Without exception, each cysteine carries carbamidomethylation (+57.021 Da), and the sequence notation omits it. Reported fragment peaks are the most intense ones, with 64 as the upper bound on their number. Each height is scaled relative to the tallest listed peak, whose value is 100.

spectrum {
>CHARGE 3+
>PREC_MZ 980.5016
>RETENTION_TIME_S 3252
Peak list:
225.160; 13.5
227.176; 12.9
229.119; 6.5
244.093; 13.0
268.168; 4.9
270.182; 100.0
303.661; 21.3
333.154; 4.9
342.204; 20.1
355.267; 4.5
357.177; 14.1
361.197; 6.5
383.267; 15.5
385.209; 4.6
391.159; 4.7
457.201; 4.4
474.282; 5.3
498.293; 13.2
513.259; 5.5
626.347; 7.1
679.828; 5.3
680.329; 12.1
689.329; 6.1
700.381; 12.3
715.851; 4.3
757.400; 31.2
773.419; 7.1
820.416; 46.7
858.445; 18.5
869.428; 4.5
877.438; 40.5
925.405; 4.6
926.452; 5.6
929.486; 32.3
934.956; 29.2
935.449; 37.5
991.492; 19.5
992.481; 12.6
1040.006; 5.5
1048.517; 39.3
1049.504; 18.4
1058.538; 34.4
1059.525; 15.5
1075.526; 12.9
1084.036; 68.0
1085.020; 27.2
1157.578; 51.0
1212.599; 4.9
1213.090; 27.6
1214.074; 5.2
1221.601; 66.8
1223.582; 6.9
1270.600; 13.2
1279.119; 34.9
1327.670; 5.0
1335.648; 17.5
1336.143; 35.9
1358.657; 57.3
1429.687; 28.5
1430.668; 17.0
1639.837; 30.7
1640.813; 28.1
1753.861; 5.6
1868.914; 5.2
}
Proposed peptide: GVILDQFANLDNPLAHYEATGPEIWR
Match probability: 0.50
Also possible: GVILDQFANIDNPLAHYEATGPEIWR (confidence 0.50)
These differ only by I and L, which have the same mass.
Marked peaks (best match): int IL = 227.176, int LD = 229.119, int DQ = 244.093, b(3) = 270.182, int FAN = 333.154, int ILD = 342.204, int LDQ = 357.177, y(2) = 361.197, b(4) = 383.267, int DQF = 391.159, y(3) = 474.282, b(5) = 498.293, b(6) = 626.347, y(11)++ = 679.828, y(5) = 700.381, y(6) = 757.400, b(7) = 773.419, y(14)++ = 820.416, y(7) = 858.445, y(15)++ = 877.438, y(16)-NH3++ = 926.452, y(8) = 929.486, y(16)++ = 934.956, y(17)++ = 991.492, y(18)-NH3++ = 1040.006, y(18)++ = 1048.517, y(9) = 1058.538, y(19)-NH3++ = 1075.526, y(19)++ = 1084.036, y(20)++ = 1157.578, y(21)-H2O++ = 1212.599, y(21)-NH3++ = 1213.090, y(10) = 1221.601, y(22)-NH3++ = 1270.600, y(22)++ = 1279.119, y(23)++ = 1335.648, y(23)++ 13C = 1336.143, y(11) = 1358.657, y(12) = 1429.687, y(14) = 1639.837, y(15) = 1753.861, y(16) = 1868.914

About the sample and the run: The analysed material came from Burkholderia sp. H5.7(2011). Recorded for this sample: strain: SRS-46; genome: SAMN08567954; material: cells; treatment: untreated (no uranium); dose: 0 µM uranium; time: 1 day; medium: 4 M medium with 0.04% yeast extract. Protease used: trypsin. Which instrument? Q Exactive.